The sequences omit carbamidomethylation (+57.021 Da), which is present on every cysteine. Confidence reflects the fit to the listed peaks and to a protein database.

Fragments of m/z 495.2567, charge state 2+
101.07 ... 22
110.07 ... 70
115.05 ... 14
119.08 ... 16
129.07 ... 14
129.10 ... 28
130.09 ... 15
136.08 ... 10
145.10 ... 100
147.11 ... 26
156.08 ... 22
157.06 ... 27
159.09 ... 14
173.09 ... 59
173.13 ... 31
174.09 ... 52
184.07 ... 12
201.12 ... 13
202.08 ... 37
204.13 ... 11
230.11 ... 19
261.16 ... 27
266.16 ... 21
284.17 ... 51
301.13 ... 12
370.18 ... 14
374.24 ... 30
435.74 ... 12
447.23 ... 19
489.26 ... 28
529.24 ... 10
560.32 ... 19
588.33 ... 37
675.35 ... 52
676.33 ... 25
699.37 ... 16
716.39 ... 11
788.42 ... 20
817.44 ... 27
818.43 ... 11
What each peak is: 147.11 y1, 284.17 y2, 447.23 y3, 560.32 y4, 675.35 y5, 788.42 y6, 202.08 b2, 129.10 y1-H2O, 130.09 y1-NH3, 266.16 y2-H2O, 184.07 b2-H2O, 174.09 a2, 529.24 internal DLYH, 110.07 H immonium, 136.08 Y immonium
Assignment: NSIDLYHK, 99%
Modifications: none | Precursor error: +1.1 ppm | Share of listed intensity explained: 42%
Another precursor seems to contribute: TATQVDLGGK (2+), giving 173.09 b2, 204.13 y2, 261.16 y3, 374.24 y4, 489.26 y5, 588.33 y6, 716.39 y7, 817.44 y8

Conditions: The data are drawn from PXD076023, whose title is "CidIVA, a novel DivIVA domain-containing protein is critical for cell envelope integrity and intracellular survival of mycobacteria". Recorded for this sample: organism: Mycobacterium smegmatis; material: cell lysate immunoprecipitate; treatment: anti-FLAG pull-down; time: 12 h growth. Cleaved with trypsin. Mass spectrometer orbitrap, fragmentation HCD.